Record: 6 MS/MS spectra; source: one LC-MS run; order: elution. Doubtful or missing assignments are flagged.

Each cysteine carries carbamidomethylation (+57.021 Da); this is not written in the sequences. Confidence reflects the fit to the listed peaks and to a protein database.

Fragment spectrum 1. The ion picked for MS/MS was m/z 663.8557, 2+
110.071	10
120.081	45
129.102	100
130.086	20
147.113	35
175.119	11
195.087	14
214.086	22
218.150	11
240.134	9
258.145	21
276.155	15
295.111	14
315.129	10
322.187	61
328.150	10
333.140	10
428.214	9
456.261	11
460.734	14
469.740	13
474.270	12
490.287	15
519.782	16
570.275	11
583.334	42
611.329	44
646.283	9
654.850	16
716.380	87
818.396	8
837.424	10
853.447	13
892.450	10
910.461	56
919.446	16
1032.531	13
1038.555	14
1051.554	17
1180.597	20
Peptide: [+27.9949]-LFKGHPETLEK
P(correct): 90%
Fragment annotation: immonium H 110.071; immonium F 120.081; y1-H2O 129.102; y1-NH3 130.086; y1 147.113; internal-GH 195.087; y2-H2O 258.145; y2 276.155; internal-PET 328.150; b4-H2O 456.261; b8-H2O^2 460.734; b8^2 469.740; b4 474.270; y4 490.287; y9^2 519.782; internal-PETLE 570.275; a5 583.334; b5 611.329; precursor-H2O^2 654.850; y6 716.380; b7 837.424; y7 853.447; y8-H2O 892.450; y8 910.461; y9 1038.555; b9 1051.554; b10 1180.597

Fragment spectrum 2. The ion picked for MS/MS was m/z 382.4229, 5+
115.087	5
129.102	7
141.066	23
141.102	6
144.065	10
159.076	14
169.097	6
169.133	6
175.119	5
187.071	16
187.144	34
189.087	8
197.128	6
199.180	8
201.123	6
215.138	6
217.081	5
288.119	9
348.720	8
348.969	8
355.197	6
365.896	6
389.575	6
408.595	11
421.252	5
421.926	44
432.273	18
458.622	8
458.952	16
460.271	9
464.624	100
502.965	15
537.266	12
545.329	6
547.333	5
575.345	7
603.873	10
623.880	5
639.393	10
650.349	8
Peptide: ADTLDPALLRPGRLDRK as its M+1 isotope
P(correct): 75%
Fragment annotation: y1-H2O 129.102; internal-PA-CO 141.102; a2 159.076; internal-PA 169.097; b2 187.071; internal-TL-CO 187.144; internal-DT-CO 189.087; internal-TL-H2O 197.128; internal-TL 215.138; internal-DT 217.081; b3 288.119; y10^3 408.595; y7^2 421.252; y11^3 432.273; y12^3 464.624; y13^3 502.965; y9-NH3^2 547.333; y10-NH3^2 603.873; y11-NH3^2 639.393

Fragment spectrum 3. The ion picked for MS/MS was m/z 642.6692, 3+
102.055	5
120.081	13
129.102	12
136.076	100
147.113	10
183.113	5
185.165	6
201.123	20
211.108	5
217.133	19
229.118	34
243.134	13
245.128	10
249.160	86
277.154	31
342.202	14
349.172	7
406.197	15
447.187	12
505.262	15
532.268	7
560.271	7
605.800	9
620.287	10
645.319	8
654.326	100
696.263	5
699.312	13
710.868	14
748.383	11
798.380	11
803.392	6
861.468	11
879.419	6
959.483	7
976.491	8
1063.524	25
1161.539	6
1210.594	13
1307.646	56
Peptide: YLEVIPFSDIKDGVSDK as its M+1 isotope
P(correct): 99%
Fragment annotation: immonium E 102.055; immonium F 120.081; y1-H2O 129.102; immonium Y 136.076; y1 147.113; internal-EV-CO 201.123; internal-EV-H2O 211.108; internal-PF-CO 217.133; internal-EV 229.118; internal-LE 243.134; internal-PF 245.128; a2 249.160; b2 277.154; internal-LEV 342.202; y3 349.172; b3 406.197; internal-PFSD 447.187; b4 505.262; y10^2 532.268; internal-PFSDI 560.271; y11^2 605.800; y6 620.287; y12-H2O^2 645.319; y12^2 654.326; b12^2 710.868; y7 748.383; y8 861.468; y9 976.491; y10 1063.524; y11 1210.594; y12 1307.646

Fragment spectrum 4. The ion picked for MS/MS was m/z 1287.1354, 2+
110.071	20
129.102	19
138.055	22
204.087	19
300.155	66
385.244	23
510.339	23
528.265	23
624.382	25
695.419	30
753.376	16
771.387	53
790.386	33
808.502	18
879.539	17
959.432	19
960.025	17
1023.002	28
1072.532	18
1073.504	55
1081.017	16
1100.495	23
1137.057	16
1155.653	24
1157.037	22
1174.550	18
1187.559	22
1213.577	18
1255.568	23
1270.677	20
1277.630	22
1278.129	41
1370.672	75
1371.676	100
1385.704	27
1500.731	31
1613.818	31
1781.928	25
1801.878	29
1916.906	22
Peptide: LADIDKDGMLDDDEFALANHLIK as its M+1 isotope
P(correct): 99%
Fragment annotation: immonium H 110.071; y1-H2O 129.102; b3 300.155; y4 510.339; b5 528.265; y5 624.382; y6 695.419; b7-H2O 753.376; b7 771.387; y7 808.502; y8 879.539; y18^2 1023.002; b10 1072.532; b20^2 1100.495; y20^2 1137.057; y10 1155.653; b21^2 1157.037; b11 1187.559; b22^2 1213.577; y11 1270.677; precursor-H2O^2 1277.630; precursor-NH3^2 1278.129; y12 1385.704; y13 1500.731; y14 1613.818; y16 1801.878; y17 1916.906

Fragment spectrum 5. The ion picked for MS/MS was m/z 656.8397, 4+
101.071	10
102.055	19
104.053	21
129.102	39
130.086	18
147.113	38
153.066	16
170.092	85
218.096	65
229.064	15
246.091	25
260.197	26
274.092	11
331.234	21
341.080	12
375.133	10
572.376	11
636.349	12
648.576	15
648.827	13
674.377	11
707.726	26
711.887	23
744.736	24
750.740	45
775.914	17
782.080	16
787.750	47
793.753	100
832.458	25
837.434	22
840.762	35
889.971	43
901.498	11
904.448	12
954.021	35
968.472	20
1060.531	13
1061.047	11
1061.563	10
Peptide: NMEQ[+0.9840]TIKDLQHRLDEAEQIALK
P(correct): 80%
Other candidates: NMEQTIKDLQHRLDEAEQIALK as its M+1 isotope (10%)
Fragment annotation, assuming the first: immonium Q 101.071; immonium E 102.055; immonium M 104.053; y1-H2O 129.102; y1-NH3 130.086; y1 147.113; a2 218.096; b2-NH3 229.064; b2 246.091; y2 260.197; y3 331.234; b3 375.133; y5 572.376; y16^3 636.349; y18^3 707.726; y12^2 711.887; y19^3 750.740; y13^2 775.914; y20^3 793.753; y14^2 832.458; y21^3 837.434; y15^2 889.971; y8 901.498; y16^2 954.021

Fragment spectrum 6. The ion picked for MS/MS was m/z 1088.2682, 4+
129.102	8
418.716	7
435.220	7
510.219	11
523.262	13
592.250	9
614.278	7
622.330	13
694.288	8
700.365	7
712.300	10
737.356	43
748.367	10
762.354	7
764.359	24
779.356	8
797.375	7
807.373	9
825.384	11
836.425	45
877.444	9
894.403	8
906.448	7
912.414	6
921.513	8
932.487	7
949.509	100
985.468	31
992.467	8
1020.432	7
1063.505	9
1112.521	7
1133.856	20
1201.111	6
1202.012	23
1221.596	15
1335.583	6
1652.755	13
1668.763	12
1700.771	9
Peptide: HSNALVDVLPPEADSSIMMLTSDQKPDVMYADIGGM[+15.9949]DIQK as its M+2 isotope
P(correct): 80%
Other candidates: HSNALVDVLPPEADSSIMMLTSDQ[+0.9840]KPDVMYADIGGM[+15.9949]DIQK as its M+1 isotope (5%)
Fragment annotation, assuming the first: y1-H2O 129.102; b8^2 418.716; internal-PPEAD 510.219; b5 523.262; b6 622.330; y7-CH4SO 700.365; b7 737.356; y7 764.359; b8 836.425; y8 877.444; a9 921.513; b9-NH3 932.487; b9 949.509; y9 992.467; y10 1063.505; y31^3 1133.856; y15 1668.763

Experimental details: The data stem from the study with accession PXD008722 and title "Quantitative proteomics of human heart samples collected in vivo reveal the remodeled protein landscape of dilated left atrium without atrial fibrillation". Species sampled: Homo sapiens. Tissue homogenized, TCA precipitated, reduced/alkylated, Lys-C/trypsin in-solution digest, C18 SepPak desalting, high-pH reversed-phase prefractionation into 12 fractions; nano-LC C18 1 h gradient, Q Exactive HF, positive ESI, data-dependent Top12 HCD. The sample was digested using trypsin. Fragmentation method: HCD.